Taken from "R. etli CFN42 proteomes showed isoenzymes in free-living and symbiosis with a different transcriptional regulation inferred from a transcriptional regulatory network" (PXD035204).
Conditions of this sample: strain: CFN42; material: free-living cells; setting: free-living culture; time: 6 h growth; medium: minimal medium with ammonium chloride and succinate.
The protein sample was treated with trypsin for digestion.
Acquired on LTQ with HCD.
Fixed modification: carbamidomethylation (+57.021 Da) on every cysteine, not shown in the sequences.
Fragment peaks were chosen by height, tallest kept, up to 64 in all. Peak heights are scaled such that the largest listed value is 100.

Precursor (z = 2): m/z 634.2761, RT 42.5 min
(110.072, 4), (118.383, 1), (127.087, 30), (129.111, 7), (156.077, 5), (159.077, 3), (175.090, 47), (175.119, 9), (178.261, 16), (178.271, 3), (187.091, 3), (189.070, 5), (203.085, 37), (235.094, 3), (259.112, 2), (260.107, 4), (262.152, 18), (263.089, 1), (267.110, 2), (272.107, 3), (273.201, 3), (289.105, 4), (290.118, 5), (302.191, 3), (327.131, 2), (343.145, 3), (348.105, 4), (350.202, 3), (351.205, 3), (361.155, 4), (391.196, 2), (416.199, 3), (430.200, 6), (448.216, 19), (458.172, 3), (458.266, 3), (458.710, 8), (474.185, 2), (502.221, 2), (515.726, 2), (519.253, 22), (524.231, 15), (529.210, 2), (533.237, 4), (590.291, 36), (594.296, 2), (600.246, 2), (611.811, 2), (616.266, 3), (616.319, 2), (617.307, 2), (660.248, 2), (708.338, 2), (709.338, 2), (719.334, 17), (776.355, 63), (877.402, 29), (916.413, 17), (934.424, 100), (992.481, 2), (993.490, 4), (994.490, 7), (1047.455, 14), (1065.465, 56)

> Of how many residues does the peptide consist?
13 residues long.

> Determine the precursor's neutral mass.
It comes to 1266.538 Da, via (m/z − 1.00728) × 2.

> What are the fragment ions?
y10+ = 934.424, y8+ = 776.355, y11+ = 1065.465, a2+ = 175.090, b2+ = 203.085, y6+ = 590.291, y9+ = 877.402, y5+ = 519.253, y4+ = 448.216, y2+ = 262.152, y7+ = 719.334, y10-H2O+ = 916.413, y11-H2O++ = 524.231, y11-H2O+ = 1047.455, y1+ = 175.119, y10-H2O++ = 458.710, int(MGT) = 290.118, int(MG) = 189.070, y11++ = 533.237, int(MM-CO) = 235.094, int(MGT-H2O) = 272.107, int(GT) = 159.077, y3+ = 391.196, y5-NH3+ = 502.221, b7-H2O+ = 660.248, b5-H2O+ = 474.185, int(MM) = 263.089

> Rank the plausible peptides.
AMMGTGEAAGESR, 99%

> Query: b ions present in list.
b2.

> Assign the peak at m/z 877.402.
The annotation at m/z 877.402 is y9+, which stands for the last 9 residues (TGEAAGESR), charge 1+.

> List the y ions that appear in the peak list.
y1, y2, y3, y4, y5, y6, y7, y8, y9, y10 and y11.